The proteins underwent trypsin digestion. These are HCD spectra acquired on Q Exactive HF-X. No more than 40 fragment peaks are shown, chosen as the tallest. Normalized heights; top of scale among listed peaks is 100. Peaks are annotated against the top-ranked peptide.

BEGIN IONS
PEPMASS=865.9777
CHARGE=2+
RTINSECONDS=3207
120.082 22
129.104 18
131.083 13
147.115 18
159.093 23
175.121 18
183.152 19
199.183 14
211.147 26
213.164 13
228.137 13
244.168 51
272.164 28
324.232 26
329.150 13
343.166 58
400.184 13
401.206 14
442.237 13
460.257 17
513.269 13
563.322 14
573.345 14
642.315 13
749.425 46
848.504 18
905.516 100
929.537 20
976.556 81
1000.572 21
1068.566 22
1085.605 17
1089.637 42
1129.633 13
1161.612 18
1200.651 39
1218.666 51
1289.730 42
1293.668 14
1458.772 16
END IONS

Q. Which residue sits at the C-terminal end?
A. Arginine (R).

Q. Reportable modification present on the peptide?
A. No.

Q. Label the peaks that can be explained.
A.
175.121: y1 +R
563.322: y5
749.425: y7 +SV
848.504: y8 +V
905.516: y9 +G
976.556: y10 +A
1089.637: y11 +L
1289.730: y13 +AE
228.137: b2 +LN
343.166: b3 +D
442.237: b4 +V
513.269: b5 +A
642.315: b6 +E
329.150: internal-NDV

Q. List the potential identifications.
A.
#1 LNDVAELAGVSVTTVSR - very strong

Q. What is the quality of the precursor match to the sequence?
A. Expected m/z 865.9678; deviation +11.4 ppm.

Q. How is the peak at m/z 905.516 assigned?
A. The signal at m/z 905.516 corresponds to y9, namely the last 9 residues (GVSVTTVSR), charge 1+.

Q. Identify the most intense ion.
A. It is y9 at m/z 905.516: the last 9 residues (GVSVTTVSR), charge 1+.